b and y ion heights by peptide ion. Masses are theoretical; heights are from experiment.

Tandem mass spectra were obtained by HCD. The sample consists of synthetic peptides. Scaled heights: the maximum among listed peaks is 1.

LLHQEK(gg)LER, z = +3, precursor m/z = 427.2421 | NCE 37
175.119, 0.87 y1
227.175, 0.05 b2
304.162, 0.62 y2
364.234, 0.32 b3
417.246, 1.00 y3
492.293, 0.10 b4
527.275, 0.26 y7++
583.817, 0.06 y8++
621.336, 0.09 b5
659.383, 0.15 y4
788.426, 0.35 y5
916.485, 0.70 y6

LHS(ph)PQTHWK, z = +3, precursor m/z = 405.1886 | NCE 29
147.113, 0.40 y1
235.629, 0.12 y3++
251.150, 0.99 b2
286.153, 0.15 y4++
322.134, 0.08 b5++
333.192, 1.00 y2
398.709, 0.68 y6++
418.149, 0.24 b3
470.251, 0.49 y3
550.737, 0.36 y8++
571.299, 0.60 y4
643.260, 0.12 b5
699.357, 0.14 y5
796.410, 0.36 y6

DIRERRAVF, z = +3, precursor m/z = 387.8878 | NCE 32
166.086, 1.00 y1
265.155, 0.08 y2
324.701, 0.35 y5++
335.685, 0.08 b5++
385.219, 0.65 b3
389.222, 0.27 y6++
413.736, 0.08 b6++
449.254, 0.08 b7++
467.272, 0.12 y7++
492.293, 0.08 y4
498.789, 0.12 b8++
514.262, 0.12 b4

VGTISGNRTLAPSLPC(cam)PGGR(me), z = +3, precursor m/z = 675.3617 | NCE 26
157.097, 0.03 b2
258.145, 0.07 b3
329.160, 0.45 y6++
371.229, 0.02 b4
385.703, 0.07 y7++
400.230, 0.12 y4
443.741, 0.02 b9++
477.745, 0.40 y9++
500.283, 0.03 b10++
513.263, 0.07 y10++
535.801, 0.09 b11++
560.261, 0.04 y5
584.328, 0.02 b12++
627.844, 0.11 b13++
657.314, 1.00 y6
684.386, 0.05 b14++
755.401, 0.02 y14++
770.398, 0.04 y7
783.912, 0.20 y15++
827.428, 0.43 y16++
857.430, 0.05 y8
883.970, 0.13 y17++
886.474, 0.01 b9
934.494, 0.03 y18++
954.483, 0.26 y9
963.005, 0.06 y19++
999.558, 0.09 b10
1025.520, 0.05 y10
1070.595, 0.36 b11
1254.680, 0.03 b13
1367.764, 0.12 b14